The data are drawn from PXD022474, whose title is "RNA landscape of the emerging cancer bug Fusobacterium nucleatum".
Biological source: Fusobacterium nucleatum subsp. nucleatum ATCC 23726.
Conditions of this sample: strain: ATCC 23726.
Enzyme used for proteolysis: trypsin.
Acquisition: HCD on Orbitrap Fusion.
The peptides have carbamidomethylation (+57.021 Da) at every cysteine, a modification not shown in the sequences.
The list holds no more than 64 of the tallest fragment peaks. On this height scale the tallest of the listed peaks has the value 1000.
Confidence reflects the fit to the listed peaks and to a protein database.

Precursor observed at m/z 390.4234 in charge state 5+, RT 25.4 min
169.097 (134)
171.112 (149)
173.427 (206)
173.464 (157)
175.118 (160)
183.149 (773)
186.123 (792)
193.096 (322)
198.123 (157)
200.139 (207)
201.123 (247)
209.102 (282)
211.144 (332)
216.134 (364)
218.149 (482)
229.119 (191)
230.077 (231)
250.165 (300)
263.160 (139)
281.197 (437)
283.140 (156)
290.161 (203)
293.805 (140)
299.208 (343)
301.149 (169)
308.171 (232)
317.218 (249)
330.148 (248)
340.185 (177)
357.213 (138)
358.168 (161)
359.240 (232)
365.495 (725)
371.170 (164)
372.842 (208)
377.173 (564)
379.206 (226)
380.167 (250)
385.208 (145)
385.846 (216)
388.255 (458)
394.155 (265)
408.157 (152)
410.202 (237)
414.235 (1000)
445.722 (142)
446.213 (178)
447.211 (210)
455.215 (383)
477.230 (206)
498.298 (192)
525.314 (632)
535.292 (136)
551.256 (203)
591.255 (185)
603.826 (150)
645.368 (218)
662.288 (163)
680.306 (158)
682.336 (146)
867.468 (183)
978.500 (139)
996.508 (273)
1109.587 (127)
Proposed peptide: GKIDLSKPLEDNIHAVAK (confident, 99%)
PTMs: none; Calculated mass: 1947.0789 Da; Precursor error: +0.9 ppm; Intensity explained: 43%; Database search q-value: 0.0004; Neutral mass: 1947.081 Da
Fragment matches:
169.097: b2-NH3
186.123: b2
200.139: y2-H2O
201.123: y2-NH3
218.149: y2
263.160: y5^2+
281.197: b3-H2O
299.208: b3
308.171: internal-HAV
317.218: y3
340.185: internal-PLE
357.213: internal-KID
379.206: internal-HAVA
388.255: y4
414.235: b4
455.215: internal-PLED
525.314: y5
603.826: y11^2+
682.336: internal-PLEDNI
867.468: y8
978.500: y9-H2O
996.508: y9
1109.587: y10